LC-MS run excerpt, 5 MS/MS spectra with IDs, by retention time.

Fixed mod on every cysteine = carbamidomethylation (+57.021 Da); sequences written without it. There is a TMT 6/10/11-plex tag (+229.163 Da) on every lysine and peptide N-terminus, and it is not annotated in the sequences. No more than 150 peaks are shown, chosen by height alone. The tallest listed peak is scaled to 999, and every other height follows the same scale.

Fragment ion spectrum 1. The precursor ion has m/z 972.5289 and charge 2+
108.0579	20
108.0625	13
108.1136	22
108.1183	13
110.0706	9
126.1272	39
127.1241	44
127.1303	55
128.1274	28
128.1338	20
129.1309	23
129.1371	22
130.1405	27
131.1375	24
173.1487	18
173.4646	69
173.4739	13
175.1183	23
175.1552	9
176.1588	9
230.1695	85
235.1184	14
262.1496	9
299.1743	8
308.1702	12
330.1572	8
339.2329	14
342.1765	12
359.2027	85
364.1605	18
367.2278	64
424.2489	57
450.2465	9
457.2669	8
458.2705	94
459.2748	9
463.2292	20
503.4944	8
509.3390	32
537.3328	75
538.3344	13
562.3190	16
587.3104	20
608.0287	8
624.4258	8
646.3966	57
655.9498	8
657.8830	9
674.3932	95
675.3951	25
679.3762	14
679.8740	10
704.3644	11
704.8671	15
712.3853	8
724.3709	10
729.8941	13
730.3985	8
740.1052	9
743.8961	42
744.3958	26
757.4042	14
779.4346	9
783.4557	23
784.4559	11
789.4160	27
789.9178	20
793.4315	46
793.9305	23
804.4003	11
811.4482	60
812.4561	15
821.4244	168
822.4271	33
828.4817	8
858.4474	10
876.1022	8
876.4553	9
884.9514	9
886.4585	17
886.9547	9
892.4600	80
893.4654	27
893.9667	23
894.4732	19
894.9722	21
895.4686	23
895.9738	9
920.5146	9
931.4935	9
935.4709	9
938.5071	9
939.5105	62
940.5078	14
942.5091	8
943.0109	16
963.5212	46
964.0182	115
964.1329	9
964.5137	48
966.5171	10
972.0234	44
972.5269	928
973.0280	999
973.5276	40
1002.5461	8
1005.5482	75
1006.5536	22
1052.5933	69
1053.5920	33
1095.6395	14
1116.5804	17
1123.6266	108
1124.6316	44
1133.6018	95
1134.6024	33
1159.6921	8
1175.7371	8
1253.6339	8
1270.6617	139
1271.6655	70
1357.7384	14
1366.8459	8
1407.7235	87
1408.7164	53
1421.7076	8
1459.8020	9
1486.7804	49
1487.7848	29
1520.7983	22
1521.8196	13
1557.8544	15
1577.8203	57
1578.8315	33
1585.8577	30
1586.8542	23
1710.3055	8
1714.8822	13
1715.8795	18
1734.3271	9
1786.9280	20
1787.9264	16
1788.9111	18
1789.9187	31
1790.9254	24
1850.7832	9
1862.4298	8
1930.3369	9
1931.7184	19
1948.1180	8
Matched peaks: imm(H) at 110.07, reporter at 126.13, reporter at 127.12, reporter at 127.13, reporter at 128.13, reporter at 128.13, reporter at 129.13, reporter at 129.14, reporter at 130.14, reporter at 131.14, y1 at 175.12, intact tag at 230.17, int(PH) at 235.12, y2 at 262.15, int(GLH) at 308.17, a1 at 339.23, y3-NH3 at 342.18, y3 at 359.20, int(PHE) at 364.16, b1 at 367.23, b2 at 424.25, int(HQLA) at 450.25, y4 at 458.27, y4 isotope at 459.27, int(PHEV) at 463.23, a3 at 509.34, b3 at 537.33, b3 isotope at 538.33, b8 2+ at 562.32, y5 at 587.31, a4 at 646.40, b4 at 674.39, b4 isotope at 675.40, b10 2+ at 679.38, b10 2+ isotope at 679.87, y12 2+ at 704.36, y12 2+ isotope at 704.87, y6 at 724.37, b11 2+ at 743.90, b11 2+ isotope at 744.40, a5 at 783.46, a5 isotope at 784.46, y14 2+ at 789.42, y14 2+ isotope at 789.92, b12 2+ at 793.43, b12 2+ isotope at 793.93, y7-NH3 at 804.40, b5 at 811.45, b5 isotope at 812.46, y7 at 821.42, y7 isotope at 822.43, b14-H2O 2+ at 876.46, y8 at 892.46, y8 isotope at 893.47, y8 2nd isotope at 894.47, b6 at 939.51, b6 isotope at 940.51, prec-H2O 2+ at 963.52, prec-NH3 2+ at 964.02, prec-NH3 2+ isotope at 964.51, prec 2+ at 972.53, prec 2+ isotope at 973.03, prec 2+ 2nd isotope at 973.53, y9 at 1005.55, y9 isotope at 1006.55, b7 at 1052.59, b7 isotope at 1053.59, a8 at 1095.64, y10-NH3 at 1116.58, b8 at 1123.63, b8 isotope at 1124.63, y10 at 1133.60, y10 isotope at 1134.60, y11-NH3 at 1253.63, y11 at 1270.66, y11 isotope at 1271.67, b10 at 1357.74, y12 at 1407.72, y12 isotope at 1408.72, b11 at 1486.78, b11 isotope at 1487.78, y13 at 1520.80, a12 at 1557.85, y14 at 1577.82, y14 isotope at 1578.83, b12 at 1585.86, b12 isotope at 1586.85
Top candidate: HGLHHQLAPHEVPSR - confident
Monoisotopic mass: 1943.0441 Da; Species: Chaetomium thermophilum; Observed mass: 1943.043 Da

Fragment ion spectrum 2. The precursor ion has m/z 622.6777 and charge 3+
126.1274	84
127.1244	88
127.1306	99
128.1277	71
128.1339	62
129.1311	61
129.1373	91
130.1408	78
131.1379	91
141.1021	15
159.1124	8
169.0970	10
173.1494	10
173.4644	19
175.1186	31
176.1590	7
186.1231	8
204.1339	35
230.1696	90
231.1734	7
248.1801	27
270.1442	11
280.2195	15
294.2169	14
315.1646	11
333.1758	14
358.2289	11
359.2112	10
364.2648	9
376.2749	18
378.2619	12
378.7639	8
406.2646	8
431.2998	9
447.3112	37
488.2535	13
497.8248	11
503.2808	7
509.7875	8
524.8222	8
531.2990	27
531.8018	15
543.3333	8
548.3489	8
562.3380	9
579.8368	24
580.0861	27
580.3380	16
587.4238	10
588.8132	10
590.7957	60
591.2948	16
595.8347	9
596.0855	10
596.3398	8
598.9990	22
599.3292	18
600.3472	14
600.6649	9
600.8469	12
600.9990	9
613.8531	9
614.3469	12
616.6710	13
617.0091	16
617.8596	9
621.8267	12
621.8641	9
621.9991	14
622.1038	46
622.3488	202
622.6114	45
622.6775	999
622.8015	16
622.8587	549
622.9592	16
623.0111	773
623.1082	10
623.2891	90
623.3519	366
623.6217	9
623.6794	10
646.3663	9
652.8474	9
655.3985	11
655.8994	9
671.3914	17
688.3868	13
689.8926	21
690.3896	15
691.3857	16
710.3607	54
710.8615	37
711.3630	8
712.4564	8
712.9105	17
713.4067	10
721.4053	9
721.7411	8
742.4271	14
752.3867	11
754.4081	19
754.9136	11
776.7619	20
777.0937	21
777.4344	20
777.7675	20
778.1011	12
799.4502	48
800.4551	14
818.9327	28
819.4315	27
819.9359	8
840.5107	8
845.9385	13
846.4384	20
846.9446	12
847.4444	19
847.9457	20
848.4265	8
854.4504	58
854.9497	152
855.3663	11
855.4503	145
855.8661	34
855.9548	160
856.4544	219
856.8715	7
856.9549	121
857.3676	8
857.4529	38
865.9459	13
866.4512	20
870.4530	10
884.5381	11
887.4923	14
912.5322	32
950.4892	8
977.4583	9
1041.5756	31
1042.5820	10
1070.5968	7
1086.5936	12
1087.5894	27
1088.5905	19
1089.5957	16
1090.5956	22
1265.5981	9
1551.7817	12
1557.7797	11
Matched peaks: reporter at 126.13, reporter at 127.12, reporter at 127.13, reporter at 128.13, reporter at 128.13, reporter at 129.13, reporter at 129.14, reporter at 130.14, reporter at 131.14, intact tag at 230.17, intact tag isotope at 231.17, b1 at 359.21, y2 at 447.31, b2 at 488.25, y5 2+ at 524.82, y3 at 562.34, prec-H2O 3+ at 616.67, prec-NH3 3+ at 617.01, y6 2+ at 617.86, prec 3+ at 622.68, y7 2+ at 646.37, b7 2+ at 652.85, y8 2+ at 689.89, y8 2+ isotope at 690.39, y4 at 691.39, b8 2+ at 710.36, b8 2+ isotope at 710.86, b8 2+ 2nd isotope at 711.36, y9 2+ at 754.41, y9 2+ isotope at 754.91
Top candidate: EESGWKEDKA - fairly confident
Monoisotopic mass: 1865.0139 Da; Species: Chaetomium thermophilum; Observed mass: 1865.011 Da

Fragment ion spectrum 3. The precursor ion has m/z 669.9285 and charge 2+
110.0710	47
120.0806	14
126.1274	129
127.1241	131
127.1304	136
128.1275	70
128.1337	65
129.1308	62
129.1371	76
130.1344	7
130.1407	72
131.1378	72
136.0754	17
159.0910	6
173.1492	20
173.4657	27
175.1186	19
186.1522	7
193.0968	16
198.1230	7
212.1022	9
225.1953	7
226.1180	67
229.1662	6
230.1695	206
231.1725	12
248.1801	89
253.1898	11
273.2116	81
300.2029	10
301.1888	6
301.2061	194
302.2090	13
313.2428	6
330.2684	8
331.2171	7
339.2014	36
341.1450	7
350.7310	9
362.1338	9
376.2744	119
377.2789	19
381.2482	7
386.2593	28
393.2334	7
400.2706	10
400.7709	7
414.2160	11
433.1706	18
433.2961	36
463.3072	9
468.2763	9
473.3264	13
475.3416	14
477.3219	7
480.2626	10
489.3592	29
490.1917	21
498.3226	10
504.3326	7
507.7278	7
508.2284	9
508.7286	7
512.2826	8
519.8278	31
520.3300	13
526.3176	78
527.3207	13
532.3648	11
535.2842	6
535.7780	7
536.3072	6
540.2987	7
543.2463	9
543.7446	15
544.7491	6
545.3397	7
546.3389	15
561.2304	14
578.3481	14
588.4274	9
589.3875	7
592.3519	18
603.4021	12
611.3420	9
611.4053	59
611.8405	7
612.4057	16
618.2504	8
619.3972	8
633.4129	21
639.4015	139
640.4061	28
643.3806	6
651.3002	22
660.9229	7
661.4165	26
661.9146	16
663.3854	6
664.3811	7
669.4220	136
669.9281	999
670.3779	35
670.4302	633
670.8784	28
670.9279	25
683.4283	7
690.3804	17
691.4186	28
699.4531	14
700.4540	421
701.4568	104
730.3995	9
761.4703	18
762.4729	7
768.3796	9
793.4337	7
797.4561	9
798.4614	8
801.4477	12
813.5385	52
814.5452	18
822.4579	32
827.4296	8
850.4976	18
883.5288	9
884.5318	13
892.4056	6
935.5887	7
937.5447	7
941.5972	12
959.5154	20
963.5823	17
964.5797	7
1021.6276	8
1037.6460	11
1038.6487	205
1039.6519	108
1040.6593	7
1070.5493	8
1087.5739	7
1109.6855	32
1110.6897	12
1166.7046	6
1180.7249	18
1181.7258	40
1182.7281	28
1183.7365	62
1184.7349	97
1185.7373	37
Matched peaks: reporter at 126.13, reporter at 127.12, reporter at 127.13, reporter at 128.13, reporter at 128.13, reporter at 129.13, reporter at 129.14, reporter at 130.13, reporter at 130.14, reporter at 131.14, int(PQ-CO) at 198.12, int(PN) at 212.10, int(PQ) at 226.12, intact tag at 230.17, intact tag isotope at 231.17, a1 at 273.21, b1 at 301.21, b1 isotope at 302.21, int(PQI) at 339.20, y4 2+ at 350.73, y1 at 376.27, y1 isotope at 377.28, y2 at 489.36, a3 at 498.32, y7 2+ at 519.83, y7 2+ isotope at 520.33, b3 at 526.32, b3 isotope at 527.32, y3 at 603.40, a4 at 611.41, a4 isotope at 612.41, b4 at 639.40, b4 isotope at 640.41, prec-H2O 2+ at 660.92, prec-NH3 2+ at 661.42, prec-NH3 2+ isotope at 661.91, int(PQIPNI) at 663.39, prec 2+ at 669.93, prec 2+ isotope at 670.43, prec 2+ 2nd isotope at 670.93, y4-NH3 at 683.43, y4 at 700.45, y4 isotope at 701.46, y5 at 813.54, y5 isotope at 814.55, b6 at 850.50, a7 at 935.59, y6 at 941.60, b7 at 963.58, b7 isotope at 964.58, y7-NH3 at 1021.63, y7 at 1038.65, y7 isotope at 1039.65, y7 2nd isotope at 1040.66
Top candidate: APQIPNIK - confident
Monoisotopic mass: 1337.8437 Da; Species: Chaetomium thermophilum; Observed mass: 1337.842 Da

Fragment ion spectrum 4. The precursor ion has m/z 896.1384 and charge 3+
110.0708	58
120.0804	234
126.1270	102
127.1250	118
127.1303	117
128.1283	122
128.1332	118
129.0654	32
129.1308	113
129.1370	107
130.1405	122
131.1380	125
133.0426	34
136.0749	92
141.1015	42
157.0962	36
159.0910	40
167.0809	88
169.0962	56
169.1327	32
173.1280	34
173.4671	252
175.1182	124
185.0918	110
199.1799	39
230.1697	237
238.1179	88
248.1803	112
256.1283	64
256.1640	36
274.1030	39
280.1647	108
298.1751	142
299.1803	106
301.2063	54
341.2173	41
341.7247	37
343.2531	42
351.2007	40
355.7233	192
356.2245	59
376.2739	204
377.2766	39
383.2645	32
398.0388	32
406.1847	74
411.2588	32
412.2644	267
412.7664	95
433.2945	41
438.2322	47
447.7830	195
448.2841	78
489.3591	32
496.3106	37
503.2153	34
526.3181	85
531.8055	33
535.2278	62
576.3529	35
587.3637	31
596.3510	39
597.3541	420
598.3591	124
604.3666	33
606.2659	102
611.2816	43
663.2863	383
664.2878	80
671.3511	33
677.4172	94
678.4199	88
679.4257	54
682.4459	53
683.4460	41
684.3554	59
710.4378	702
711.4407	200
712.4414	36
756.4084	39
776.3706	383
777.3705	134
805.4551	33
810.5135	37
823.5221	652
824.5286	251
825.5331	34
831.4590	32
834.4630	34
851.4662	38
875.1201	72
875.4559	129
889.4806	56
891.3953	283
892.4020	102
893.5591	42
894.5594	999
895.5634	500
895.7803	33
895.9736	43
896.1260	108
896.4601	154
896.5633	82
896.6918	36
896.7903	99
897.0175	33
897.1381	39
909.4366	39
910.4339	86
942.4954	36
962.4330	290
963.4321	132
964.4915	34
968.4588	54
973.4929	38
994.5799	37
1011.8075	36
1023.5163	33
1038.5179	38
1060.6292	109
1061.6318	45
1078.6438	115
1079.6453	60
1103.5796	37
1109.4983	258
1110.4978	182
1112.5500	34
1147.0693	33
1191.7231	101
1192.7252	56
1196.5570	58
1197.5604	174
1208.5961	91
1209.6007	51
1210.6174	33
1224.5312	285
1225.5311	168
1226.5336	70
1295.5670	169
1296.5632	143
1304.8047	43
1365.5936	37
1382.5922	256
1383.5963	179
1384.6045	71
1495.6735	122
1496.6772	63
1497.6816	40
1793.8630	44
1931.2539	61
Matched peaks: imm(F) at 120.08, reporter at 126.13, reporter at 127.13, reporter at 127.13, reporter at 128.13, reporter at 128.13, int(GA) at 129.07, reporter at 129.13, reporter at 129.14, reporter at 130.14, reporter at 131.14, imm(C(cam)) at 133.04, int(AP-CO) at 141.10, int(PS-CO) at 157.10, int(PS-H2O) at 167.08, int(AP) at 169.10, y1 at 175.12, int(PS) at 185.09, intact tag at 230.17, int(APS-H2O) at 238.12, int(APS) at 256.13, int(SAD) at 274.10, int(PSI-H2O) at 280.16, int(PSI) at 298.18, b1 at 301.21, y3 at 406.18, int(PSIL) at 411.26, b3 at 526.32, y4 at 535.23, b4 at 597.35, b4 isotope at 598.36, y5 at 606.27, y6 at 663.29, y6 isotope at 664.29, a5 at 682.45, a5 isotope at 683.45, b5 at 710.44, b5 isotope at 711.44, b5 2nd isotope at 712.44, y7 at 776.37, y7 isotope at 777.37, b6 at 823.52, b6 isotope at 824.53, b6 2nd isotope at 825.53, y8 at 891.40, y8 isotope at 892.40, y9 at 962.43, y9 isotope at 963.43, b9-H2O at 1060.63, b9-H2O isotope at 1061.63, b9 at 1078.64, b9 isotope at 1079.65, y10 at 1109.50, y10 isotope at 1110.50, b10 at 1191.72, b10 isotope at 1192.73, y11 at 1224.53, y11 isotope at 1225.53, y11 2nd isotope at 1226.53, y12 at 1295.57, y12 isotope at 1296.56, b11 at 1304.80, y13 at 1382.59, y13 isotope at 1383.60, y13 2nd isotope at 1384.60, y14 at 1495.67, y14 isotope at 1496.68, y14 2nd isotope at 1497.68
Top candidate: APQAIIAPSILSADFADLGAECAR - confident
Monoisotopic mass: 2685.3999 Da; Species: Chaetomium thermophilum; Observed mass: 2685.393 Da

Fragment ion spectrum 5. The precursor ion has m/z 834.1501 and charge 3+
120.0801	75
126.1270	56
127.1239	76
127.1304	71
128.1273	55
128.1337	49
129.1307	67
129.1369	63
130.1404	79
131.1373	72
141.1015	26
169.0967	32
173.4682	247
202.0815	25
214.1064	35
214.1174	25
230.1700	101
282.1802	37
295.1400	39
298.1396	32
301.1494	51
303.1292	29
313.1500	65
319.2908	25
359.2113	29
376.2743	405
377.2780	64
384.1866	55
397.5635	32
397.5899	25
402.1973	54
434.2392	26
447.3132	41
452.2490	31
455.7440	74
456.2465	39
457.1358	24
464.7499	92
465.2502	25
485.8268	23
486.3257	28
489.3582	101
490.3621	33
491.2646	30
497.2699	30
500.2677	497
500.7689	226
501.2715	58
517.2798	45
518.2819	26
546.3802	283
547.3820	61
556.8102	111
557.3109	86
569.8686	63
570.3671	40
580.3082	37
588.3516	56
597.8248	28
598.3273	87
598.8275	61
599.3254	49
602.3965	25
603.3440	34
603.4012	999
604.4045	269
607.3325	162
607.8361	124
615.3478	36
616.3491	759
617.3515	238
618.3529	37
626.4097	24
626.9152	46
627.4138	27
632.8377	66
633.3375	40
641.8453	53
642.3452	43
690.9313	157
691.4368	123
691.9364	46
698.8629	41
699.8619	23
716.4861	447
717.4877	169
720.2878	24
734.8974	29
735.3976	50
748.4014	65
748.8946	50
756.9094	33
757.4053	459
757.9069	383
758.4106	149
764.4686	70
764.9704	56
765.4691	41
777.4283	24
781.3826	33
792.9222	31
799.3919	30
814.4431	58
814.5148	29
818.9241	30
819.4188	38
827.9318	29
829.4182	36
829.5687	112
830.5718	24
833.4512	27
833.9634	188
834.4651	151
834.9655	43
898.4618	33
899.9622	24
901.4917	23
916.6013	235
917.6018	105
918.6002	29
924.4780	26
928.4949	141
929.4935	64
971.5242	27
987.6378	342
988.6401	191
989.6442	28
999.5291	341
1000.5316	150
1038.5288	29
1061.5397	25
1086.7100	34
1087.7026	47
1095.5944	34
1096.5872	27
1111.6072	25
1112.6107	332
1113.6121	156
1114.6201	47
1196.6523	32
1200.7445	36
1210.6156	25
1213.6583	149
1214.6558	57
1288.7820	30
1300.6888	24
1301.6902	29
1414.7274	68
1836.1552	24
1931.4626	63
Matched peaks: reporter at 126.13, reporter at 127.12, reporter at 127.13, reporter at 128.13, reporter at 128.13, reporter at 129.13, reporter at 129.14, reporter at 130.14, reporter at 131.14, int(SN) at 202.08, int(NV) at 214.12, intact tag at 230.17, int(PTN-H2O) at 295.14, int(SNV) at 301.15, int(TSN) at 303.13, int(PTN) at 313.15, b1 at 359.21, y1 at 376.27, y1 isotope at 377.28, int(PTNA) at 384.19, int(TSNV) at 402.20, y2 at 489.36, y2 isotope at 490.36, int(PTNAL) at 497.27, b3 at 517.28, b3 isotope at 518.28, y3 at 546.38, y3 isotope at 547.38, a4 at 588.35, y4 at 603.40, y4 isotope at 604.40, b4 at 616.35, b4 isotope at 617.35, b4 2nd isotope at 618.35, y5 at 716.49, y5 isotope at 717.49, b6 at 814.44, y6 at 829.57, y6 isotope at 830.57, y7 at 916.60, y7 isotope at 917.60, y7 2nd isotope at 918.60, b7 at 928.49, b7 isotope at 929.49, y8 at 987.64, y8 isotope at 988.64, y8 2nd isotope at 989.64, b8 at 999.53, b8 isotope at 1000.53, y9 at 1086.71, b9-NH3 at 1095.59, b9 at 1112.61, b9 isotope at 1113.61, b9 2nd isotope at 1114.62, y10 at 1200.74, b10 at 1213.66, b10 isotope at 1214.66, b11 at 1300.69, b11 isotope at 1301.69, b12 at 1414.73
Top candidate: ETGVPTNALTSNVASLLGGIK - confident
Monoisotopic mass: 2499.4314 Da; Species: Chaetomium thermophilum; Observed mass: 2499.428 Da

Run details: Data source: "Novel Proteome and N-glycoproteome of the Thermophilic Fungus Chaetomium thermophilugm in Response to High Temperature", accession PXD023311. The analysed material came from Thermochaetoides thermophila. The sample: strain: CGMCC 3.17990; material: mycelium; medium: CCM medium; time: 3 days growth; temperature: 30, 50 and 55 °C mixed in one TMT set; fraction: 5. enzyme=trypsin. Instrument = Q Exactive Plus; fragmentation = HCD.